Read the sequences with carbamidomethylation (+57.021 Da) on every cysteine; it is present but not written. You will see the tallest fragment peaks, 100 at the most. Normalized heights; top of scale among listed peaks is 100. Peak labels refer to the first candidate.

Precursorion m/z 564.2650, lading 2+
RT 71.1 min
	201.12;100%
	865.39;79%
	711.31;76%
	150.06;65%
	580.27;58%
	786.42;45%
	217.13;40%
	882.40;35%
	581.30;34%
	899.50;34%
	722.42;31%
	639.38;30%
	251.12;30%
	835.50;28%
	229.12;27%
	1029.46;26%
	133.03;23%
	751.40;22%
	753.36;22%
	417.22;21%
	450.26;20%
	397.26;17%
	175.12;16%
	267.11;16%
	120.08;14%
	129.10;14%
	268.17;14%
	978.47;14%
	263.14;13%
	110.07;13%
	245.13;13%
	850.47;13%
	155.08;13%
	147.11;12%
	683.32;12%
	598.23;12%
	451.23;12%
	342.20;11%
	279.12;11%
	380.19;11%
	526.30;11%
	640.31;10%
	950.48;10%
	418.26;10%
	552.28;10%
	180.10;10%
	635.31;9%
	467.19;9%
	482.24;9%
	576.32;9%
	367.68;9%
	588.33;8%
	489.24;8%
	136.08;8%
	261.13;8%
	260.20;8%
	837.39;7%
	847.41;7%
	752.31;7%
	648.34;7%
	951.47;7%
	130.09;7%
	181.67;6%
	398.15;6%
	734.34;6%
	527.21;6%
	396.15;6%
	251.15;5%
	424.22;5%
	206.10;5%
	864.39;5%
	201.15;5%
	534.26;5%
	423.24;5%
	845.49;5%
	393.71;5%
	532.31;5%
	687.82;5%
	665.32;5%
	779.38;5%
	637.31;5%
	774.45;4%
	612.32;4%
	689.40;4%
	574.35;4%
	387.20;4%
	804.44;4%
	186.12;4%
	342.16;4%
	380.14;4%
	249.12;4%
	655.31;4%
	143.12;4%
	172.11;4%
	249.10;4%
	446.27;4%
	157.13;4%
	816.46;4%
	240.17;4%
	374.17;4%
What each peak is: 865.39 -> b8; 711.31 -> b6; 150.06 -> y1; 580.27 -> b5; 417.22 -> y4; 268.17 -> int(PGL); 978.47 -> b9; 263.14 -> y2; 110.07 -> immonium H; 683.32 -> a6; 451.23 -> b4; 950.48 -> a9; 552.28 -> a5; 467.19 -> int(AEHE); 837.39 -> a8; 398.15 -> int(HEM); 396.15 -> int(EHE); 423.24 -> a4; 380.14 -> int(HEM-18); 157.13 -> a2
Suggested sequence: IAEHEMPGLM (confidence 98%)
Modifications: none; Chemical formula: C48H78N12O15S2; Theoretical neutral mass: 1126.5151 Da; Source protein: Adenosylhomocysteinase (ahcY, P9WGV3); Location: 38-47; Specificity: one end was not made by the enzyme; Order taken from the database: I1-H4, P7-G8

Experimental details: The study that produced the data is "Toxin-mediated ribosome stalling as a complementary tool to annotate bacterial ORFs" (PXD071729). Taxonomy: Mycobacterium tuberculosis H37Rv. Peptides were produced with trypsin as the protease. The peptides were measured on Orbitrap Eclipse.